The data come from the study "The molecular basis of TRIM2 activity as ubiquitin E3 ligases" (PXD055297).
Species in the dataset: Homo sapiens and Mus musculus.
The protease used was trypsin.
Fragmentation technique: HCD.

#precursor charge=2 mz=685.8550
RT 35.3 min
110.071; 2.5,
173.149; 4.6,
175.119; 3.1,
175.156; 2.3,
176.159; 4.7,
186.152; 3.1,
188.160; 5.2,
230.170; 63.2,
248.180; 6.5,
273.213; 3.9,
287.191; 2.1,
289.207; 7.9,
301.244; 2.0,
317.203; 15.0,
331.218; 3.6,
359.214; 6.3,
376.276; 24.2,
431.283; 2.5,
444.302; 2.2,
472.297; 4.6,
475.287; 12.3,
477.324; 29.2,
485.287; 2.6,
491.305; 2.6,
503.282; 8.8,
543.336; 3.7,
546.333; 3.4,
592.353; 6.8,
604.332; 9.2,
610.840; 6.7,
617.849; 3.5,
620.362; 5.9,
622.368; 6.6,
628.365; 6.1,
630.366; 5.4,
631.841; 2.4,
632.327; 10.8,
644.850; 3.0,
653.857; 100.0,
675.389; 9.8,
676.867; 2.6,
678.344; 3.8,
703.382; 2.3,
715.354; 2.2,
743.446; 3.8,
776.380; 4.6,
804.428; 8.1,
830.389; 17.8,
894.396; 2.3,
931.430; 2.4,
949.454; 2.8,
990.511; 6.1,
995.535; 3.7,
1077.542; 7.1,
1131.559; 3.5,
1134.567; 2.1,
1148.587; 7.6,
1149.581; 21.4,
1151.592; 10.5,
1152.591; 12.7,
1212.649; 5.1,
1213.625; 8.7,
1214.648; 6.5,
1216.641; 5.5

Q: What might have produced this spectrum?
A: (+229.16)-SWEM(+15.99)DTK(+229.16) - 0.99

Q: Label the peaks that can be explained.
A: 653.857 = prec-CH4SO 2+, 230.170 = cleaved tag, 477.324 = y2, 376.276 = y1, 830.389 = b5-CH4SO, 317.203 = b1, 475.287 = a2, 632.327 = b3, 675.389 = y4-CH4SO, 604.332 = a3, 503.282 = b2, 804.428 = y5-CH4SO, 289.207 = a1, 592.353 = y3, 990.511 = y6-CH4SO, 894.396 = b5

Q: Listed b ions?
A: b1, b2, b3 and b5.